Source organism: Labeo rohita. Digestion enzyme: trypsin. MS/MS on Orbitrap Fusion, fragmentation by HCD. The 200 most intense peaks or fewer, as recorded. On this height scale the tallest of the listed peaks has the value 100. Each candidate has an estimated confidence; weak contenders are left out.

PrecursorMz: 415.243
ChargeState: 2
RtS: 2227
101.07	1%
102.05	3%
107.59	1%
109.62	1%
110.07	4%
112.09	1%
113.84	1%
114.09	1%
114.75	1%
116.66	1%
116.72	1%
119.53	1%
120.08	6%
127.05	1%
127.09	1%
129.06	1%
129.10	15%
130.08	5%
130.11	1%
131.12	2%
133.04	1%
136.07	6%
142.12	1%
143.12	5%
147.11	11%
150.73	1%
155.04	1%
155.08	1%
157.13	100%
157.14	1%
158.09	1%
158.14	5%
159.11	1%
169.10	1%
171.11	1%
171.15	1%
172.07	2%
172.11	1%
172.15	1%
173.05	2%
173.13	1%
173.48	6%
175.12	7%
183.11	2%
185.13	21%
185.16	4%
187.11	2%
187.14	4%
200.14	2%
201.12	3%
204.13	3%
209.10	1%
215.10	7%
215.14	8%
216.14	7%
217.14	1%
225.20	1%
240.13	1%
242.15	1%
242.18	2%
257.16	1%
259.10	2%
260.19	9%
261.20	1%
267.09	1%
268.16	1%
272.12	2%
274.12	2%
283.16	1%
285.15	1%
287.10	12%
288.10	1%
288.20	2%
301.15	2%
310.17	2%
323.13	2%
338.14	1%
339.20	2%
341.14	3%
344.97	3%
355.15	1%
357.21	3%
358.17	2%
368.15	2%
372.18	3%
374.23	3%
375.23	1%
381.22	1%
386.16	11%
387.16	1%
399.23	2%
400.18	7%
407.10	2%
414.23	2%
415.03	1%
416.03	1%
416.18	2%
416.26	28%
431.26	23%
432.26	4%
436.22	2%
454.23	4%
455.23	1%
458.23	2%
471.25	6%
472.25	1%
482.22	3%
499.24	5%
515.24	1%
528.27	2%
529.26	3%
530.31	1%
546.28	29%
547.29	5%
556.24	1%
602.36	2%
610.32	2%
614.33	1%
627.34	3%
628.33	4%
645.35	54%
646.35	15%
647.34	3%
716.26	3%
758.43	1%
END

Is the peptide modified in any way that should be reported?
No reportable modification.

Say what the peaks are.
147.11 -> y1 +K; 260.19 -> y2 +L; 374.23 -> y3 +N; 431.26 -> y4 +G; 546.28 -> y5 +D; 645.35 -> y6 +V; 758.43 -> y7 +I; 185.13 -> b2 +AI; 129.10 -> y1-H2O; 130.08 -> y1-NH3; 242.18 -> y2-H2O; 357.21 -> y3-NH3; 528.27 -> y5-H2O; 529.26 -> y5-NH3; 627.34 -> y6-H2O; 628.33 -> y6-NH3; 157.13 -> a2; 172.07 -> internal GN; 173.05 -> internal DG; 187.11 -> internal VD-CO; 215.10 -> internal VD; 272.12 -> internal VDG; 285.15 -> internal GNL; 287.10 -> internal DGN; 386.16 -> internal VDGN; 400.18 -> internal DGNL; 130.11 -> y1-H2O+i; 158.14 -> a2+i; 261.20 -> y2+i; 288.10 -> internal DGN+i; 432.26 -> y4+i; 547.29 -> y5+i; 646.35 -> y6+i

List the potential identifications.
AIVDGNLK
Certainty: 99%

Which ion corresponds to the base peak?
m/z 157.13 is assigned as a2, that is, the first 2 residues (AI), charge 1+, minus CO.

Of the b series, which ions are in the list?
b2.